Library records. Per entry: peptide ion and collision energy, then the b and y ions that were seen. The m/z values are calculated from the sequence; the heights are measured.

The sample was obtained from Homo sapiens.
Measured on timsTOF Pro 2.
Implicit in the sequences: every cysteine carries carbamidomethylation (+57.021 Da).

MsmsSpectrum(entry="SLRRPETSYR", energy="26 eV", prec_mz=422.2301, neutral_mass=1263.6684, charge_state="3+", mz=[526.262, 545.786, 263.635, 370.214, 655.305, 532.783, 376.682, 464.254, 338.182, 752.357, 425.214, 357.224, 908.458, 328.156, 513.326], RelativeIntensity=[9999, 9667, 6489, 6425, 5829, 5429, 4899, 4768, 4304, 4304, 3642, 3444, 3376, 2915, 2780], label=["y4", "b9^2", "y4^2", "b6^2", "y5", "y8^2", "y6^2", "b8^2", "y2", "y6", "y3", "b3", "y7", "y5^2", "b4"])

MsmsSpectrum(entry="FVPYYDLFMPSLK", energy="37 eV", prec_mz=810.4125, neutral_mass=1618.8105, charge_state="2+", mz=[444.282, 1113.565, 247.144, 1373.681, 575.322, 722.391, 950.502, 835.475, 1276.628, 1045.503, 670.324, 898.435], RelativeIntensity=[9999, 9237, 8949, 8476, 8095, 5903, 5903, 5620, 4855, 4094, 3523, 2380], label=["y4", "y9", "b2", "y11", "y5", "y6", "y8", "y7", "y10", "b8", "b5", "b7"])

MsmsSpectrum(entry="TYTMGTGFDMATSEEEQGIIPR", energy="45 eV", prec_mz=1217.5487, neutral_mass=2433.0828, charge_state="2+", mz=[385.256, 265.118, 272.172, 498.340, 554.228, 1105.433], RelativeIntensity=[9999, 6562, 6147, 5414, 4480, 3957], label=["y3", "b2", "y2", "y4", "b5", "b10"])

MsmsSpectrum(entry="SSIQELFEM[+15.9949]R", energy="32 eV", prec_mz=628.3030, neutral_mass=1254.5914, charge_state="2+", mz=[968.451, 840.392, 711.349, 598.265, 288.155, 658.341, 322.154, 451.197, 545.257, 1081.487, 934.452, 416.214, 1081.535], RelativeIntensity=[9999, 8871, 7363, 4521, 3801, 3254, 2329, 2123, 1849, 1712, 1610, 1301, 753], label=["y7", "y6", "y5", "y4", "b3", "b6", "y2", "y3", "b5", "b9", "b8", "b4", "y8"])

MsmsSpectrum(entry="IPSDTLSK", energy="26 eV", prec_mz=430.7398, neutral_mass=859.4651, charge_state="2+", mz=[747.388, 650.336, 714.367, 514.251, 448.277, 347.229, 563.304, 627.335], RelativeIntensity=[9999, 4807, 1658, 1629, 1575, 1271, 884, 663], label=["y7", "y6", "b7", "b5", "y4", "y3", "y5", "b6"])

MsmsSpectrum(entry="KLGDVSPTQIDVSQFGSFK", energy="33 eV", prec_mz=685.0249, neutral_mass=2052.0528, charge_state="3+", mz=[800.394, 600.335, 1014.489, 899.462, 926.494, 577.806, 713.362, 798.436, 463.751, 627.340, 1127.573, 585.303, 513.303, 414.235, 450.235, 628.320, 438.235, 520.293, 808.420, 564.290, 400.701, 294.181, 697.388, 1039.578, 1154.605, 381.213, 906.444, 770.886, 670.856, 727.370, 357.184, 1253.674, 399.721, 1255.632, 734.886], RelativeIntensity=[9999, 5947, 5156, 4931, 4792, 4138, 3913, 3310, 3137, 2776, 2602, 2517, 2500, 2137, 1793, 1706, 1604, 1604, 1568, 1517, 1431, 1241, 1207, 1189, 1189, 1120, 1103, 1052, 931, 897, 724, 655, 621, 431, 379], label=["y7", "b6", "y9", "y8", "b9", "b11^2", "y6", "b8", "b9^2", "b12^2", "y10", "y5", "b5", "b4", "y8^2", "y11^2", "y4", "b10^2", "b15^2", "y10^2", "y7^2", "y2", "b7", "b10", "b11", "y3", "y17^2", "y14^2", "b13^2", "y13^2", "y6^2", "b12", "b8^2", "y11", "b14^2"])

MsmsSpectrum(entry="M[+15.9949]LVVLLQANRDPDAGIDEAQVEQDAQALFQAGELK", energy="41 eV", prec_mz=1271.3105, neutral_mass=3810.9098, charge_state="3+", mz=[360.195, 805.422, 923.471, 976.546, 1133.081, 517.298, 645.357, 1418.727, 792.425, 446.261, 861.964, 1154.671, 1175.642], RelativeIntensity=[9999, 7880, 7880, 7729, 7577, 7118, 6816, 6816, 6664, 4394, 4091, 3332, 1970], label=["b3", "b15^2", "y17^2", "y9", "b21^2", "y5", "y6", "y13", "y7", "y4", "b16^2", "b10", "y11"])

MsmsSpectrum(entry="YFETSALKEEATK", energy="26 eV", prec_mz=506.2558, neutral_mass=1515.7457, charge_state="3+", mz=[603.814, 677.348, 539.293, 440.182, 1077.579, 535.264, 409.735, 445.253, 699.298, 818.462, 705.378, 889.499, 248.160, 311.139, 488.769, 448.240, 976.531, 577.283], RelativeIntensity=[9999, 4348, 3845, 3076, 2541, 2441, 2408, 2207, 2140, 2040, 1972, 1940, 1907, 1872, 1772, 1672, 1639, 1271], label=["y11^2", "y12^2", "y10^2", "b3", "y10", "b9^2", "y7^2", "y8^2", "b6", "y7", "y6", "y8", "y2", "b2", "y9^2", "y4", "y9", "y5"])

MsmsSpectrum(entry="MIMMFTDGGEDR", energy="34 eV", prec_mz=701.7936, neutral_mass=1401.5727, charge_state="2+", mz=[896.374, 749.306, 376.172, 1158.455, 533.231, 648.258, 654.281, 1027.415, 245.132, 755.329, 507.213, 476.210, 419.188, 870.356, 290.146, 1271.539, 984.399], RelativeIntensity=[9999, 7441, 3510, 3510, 2541, 2541, 2450, 2376, 1755, 1664, 1462, 1389, 1207, 933, 896, 622, 420], label=["y8", "y7", "b3", "y10", "y5", "y6", "b5", "y9", "b2", "b6", "b4", "y4", "y3", "b7", "y2", "y11", "b9"])

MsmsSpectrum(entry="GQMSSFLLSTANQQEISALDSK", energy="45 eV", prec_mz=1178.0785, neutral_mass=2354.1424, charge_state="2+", mz=[951.460, 620.325, 751.344, 349.172, 864.428, 733.409, 462.256, 1491.729, 1118.569, 533.293, 1232.612, 1303.649, 638.260, 1052.508, 990.510], RelativeIntensity=[9999, 8852, 8852, 8359, 7704, 7377, 6557, 6391, 5244, 4753, 4262, 4262, 4099, 3935, 3606], label=["b9", "y6", "b7", "y3", "b8", "y7", "y4", "y14", "y10", "y5", "y11", "y12", "b6", "b10", "y9"])